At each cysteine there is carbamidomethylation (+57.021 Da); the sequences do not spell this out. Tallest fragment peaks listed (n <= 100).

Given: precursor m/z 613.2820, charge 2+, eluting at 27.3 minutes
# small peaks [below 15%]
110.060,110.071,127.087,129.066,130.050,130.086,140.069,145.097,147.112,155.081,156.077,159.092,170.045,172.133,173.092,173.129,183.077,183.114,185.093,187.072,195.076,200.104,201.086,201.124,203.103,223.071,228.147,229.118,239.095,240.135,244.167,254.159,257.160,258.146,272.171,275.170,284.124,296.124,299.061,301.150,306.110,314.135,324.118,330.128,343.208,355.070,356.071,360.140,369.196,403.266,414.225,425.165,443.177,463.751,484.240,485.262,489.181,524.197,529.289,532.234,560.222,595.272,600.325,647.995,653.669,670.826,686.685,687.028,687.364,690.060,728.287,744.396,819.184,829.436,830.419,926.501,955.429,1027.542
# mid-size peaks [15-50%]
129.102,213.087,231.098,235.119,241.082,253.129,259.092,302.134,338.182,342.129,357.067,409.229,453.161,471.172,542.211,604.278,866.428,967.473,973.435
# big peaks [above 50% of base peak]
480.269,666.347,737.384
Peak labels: 156.077 -> y1 +H; 253.129 -> y2 +P; 409.229 -> y3 +R; 480.269 -> y4 +A; 666.347 -> y5 +W; 737.384 -> y6 +A; 369.196 -> y6^2+; 866.428 -> y7 +E; 967.473 -> y8 +T; 484.240 -> y8^2+; 259.092 -> b2 +EE; 360.140 -> b3 +T; 489.181 -> b4 +E; 560.222 -> b5 +A; 973.435 -> b8 +WAR; 235.119 -> y2-H2O; 241.082 -> b2-H2O; 342.129 -> b3-H2O; 471.172 -> b4-H2O; 542.211 -> b5-H2O; 728.287 -> b6-H2O; 955.429 -> b8-H2O; 231.098 -> a2; 604.278 -> p-H2O^2+; 173.092 -> EA-CO internal; 183.077 -> EA-H2O internal; 201.086 -> EA internal; 228.147 -> AR internal; 254.159 -> RP internal; 284.124 -> TEA-H2O internal; 302.134 -> TEA internal; 414.225 -> WAR internal; 485.262 -> AWAR internal; 110.071 -> imm(H); 159.092 -> imm(W)
Sequence: EETEAWARPH (almost certain)
PTMs: none
Molecular formula: C53H76N16O18
Calculated mass: 1224.5523 Da
Precursor error: -2.4 ppm
Share of listed intensity explained: 68%
Protein: Polyamine deacetylase HDAC10 (HDAC10, Q969S8)
Precursor neutral mass: 1224.549 Da

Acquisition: The sample was obtained from Homo sapiens. MS/MS fragmentation: HCD.